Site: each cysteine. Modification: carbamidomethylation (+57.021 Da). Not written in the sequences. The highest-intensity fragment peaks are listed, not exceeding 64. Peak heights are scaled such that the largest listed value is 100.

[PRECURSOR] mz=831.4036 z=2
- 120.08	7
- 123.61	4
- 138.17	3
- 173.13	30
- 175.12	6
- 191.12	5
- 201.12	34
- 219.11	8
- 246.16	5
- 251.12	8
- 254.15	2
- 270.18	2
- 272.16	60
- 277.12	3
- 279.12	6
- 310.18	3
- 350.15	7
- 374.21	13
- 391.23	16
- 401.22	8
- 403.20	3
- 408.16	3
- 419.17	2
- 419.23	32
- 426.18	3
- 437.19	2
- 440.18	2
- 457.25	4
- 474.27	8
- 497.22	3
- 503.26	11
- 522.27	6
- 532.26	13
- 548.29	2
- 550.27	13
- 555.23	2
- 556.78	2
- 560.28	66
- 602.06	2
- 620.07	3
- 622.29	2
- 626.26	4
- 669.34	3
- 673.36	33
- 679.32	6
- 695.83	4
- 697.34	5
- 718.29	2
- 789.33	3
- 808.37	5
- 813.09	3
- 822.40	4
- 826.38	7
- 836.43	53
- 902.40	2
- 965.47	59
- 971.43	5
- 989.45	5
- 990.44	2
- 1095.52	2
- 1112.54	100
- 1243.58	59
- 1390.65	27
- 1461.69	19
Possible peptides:
* SLAFMFEYIGEQAR: 99%
Modifications: none | Calculated monoisotopic mass: 1660.7919 Da | Mass error: +0.4 ppm | Bonds covered: 12 of 13 | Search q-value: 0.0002 | Protein: U2 snRNP component prp10 (prp10, Q10178) | Location: 1051-1064 | Species: Schizosaccharomyces pombe | Precursor neutral mass: 1660.793 Da | Stretches of unproven order: S1-L2
Peak annotations:
1112.54  y9
560.28  y5
272.16  b3
965.47  y8
1243.58  y10
836.43  y7
201.12  b2
673.36  y6
419.23  b4
173.13  a2
1390.65  y11
1461.69  y12
391.23  a4
550.27  b5
532.26  b5-H2O
374.21  y3
503.26  y4
219.11  internal AF
401.22  b4-H2O
251.12  internal FM-CO
350.15  internal AFM
120.08  imm(F)
826.38  b7
522.27  a5
279.12  internal FM
175.12  y1
679.32  b6-H2O
246.16  y2
808.37  b7-H2O
989.45  b8
191.12  internal AF-CO
971.43  b8-H2O
697.34  b6
695.83  y11^2
822.40  precursor-H2O^2
497.22  internal AFMF
408.16  internal MFE
277.12  internal FE
426.18  internal FMF
669.34  a6
1095.52  y9-NH3
556.78  y9^2
555.23  internal FMFE
440.18  internal FEY
254.15  b3-H2O

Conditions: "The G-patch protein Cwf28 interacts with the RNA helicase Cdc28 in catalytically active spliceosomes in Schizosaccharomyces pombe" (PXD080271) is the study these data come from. The sample material stems from Schizosaccharomyces pombe. Conditions of this sample: strain: h- cwf28-TAP::KanMX4; genotype: Cwf28 C-terminally TAP-tagged; material: tandem affinity purification eluate from cells; treatment: bait: Cwf28-TAP; medium: YE + 5S, 32 °C; extract: tandem affinity purification, tryptic digest. Digestion of the proteins employed trypsin. For these measurements the instrument was LTQ Orbitrap Elite and fragmentation was done by HCD.